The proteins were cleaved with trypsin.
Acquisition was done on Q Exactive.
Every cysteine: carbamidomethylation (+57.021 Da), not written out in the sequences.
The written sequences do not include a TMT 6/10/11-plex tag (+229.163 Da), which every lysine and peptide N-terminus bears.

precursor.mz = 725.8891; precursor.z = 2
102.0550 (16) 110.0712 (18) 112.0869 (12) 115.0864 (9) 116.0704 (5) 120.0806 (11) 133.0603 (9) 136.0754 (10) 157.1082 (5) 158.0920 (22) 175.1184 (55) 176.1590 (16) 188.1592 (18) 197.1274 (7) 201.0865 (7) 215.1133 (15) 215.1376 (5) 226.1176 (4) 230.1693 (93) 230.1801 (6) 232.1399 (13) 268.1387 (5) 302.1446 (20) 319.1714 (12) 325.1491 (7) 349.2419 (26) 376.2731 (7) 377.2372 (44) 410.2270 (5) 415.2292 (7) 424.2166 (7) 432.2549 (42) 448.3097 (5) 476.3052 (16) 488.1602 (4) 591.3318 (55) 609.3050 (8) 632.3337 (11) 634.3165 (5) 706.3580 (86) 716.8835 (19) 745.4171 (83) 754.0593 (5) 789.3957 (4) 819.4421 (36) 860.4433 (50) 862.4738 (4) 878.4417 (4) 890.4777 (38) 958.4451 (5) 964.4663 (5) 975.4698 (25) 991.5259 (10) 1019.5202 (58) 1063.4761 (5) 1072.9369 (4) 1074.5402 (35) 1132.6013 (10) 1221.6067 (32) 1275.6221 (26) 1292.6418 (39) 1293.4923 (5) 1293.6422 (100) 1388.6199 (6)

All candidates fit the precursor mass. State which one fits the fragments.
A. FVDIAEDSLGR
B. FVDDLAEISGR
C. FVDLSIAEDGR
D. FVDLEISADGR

Chosen: B (FVDDLAEISGR). Per candidate, the matched b and y ions number 10 for A, 17 for B, 8 for C and 8 for D.

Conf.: firm, 99%
Peak identities:
mz,ion
230.1693,tag ion
706.3580,b4
745.4171,y7
1019.5202,b7
175.1184,y1
591.3318,b3
860.4433,y8
377.2372,b1
432.2549,y4
890.4777,b6
819.4421,b5
1074.5402,y10
349.2419,a1
975.4698,y9
158.0920,y1-NH3
302.1446,y3-NH3
716.8835,precursor-H2O²⁺
476.3052,b2
102.0550,Imm-E
215.1133,y2-NH3
232.1399,y2
319.1714,y3
112.0869,Imm-R-NH3
632.3337,y6
120.0806,Imm-F
1132.6013,b8
991.5259,a7
415.2292,y4-NH3
201.0865,internal-AE
448.3097,a2
958.4451,y9-NH3
157.1082,y1-H2O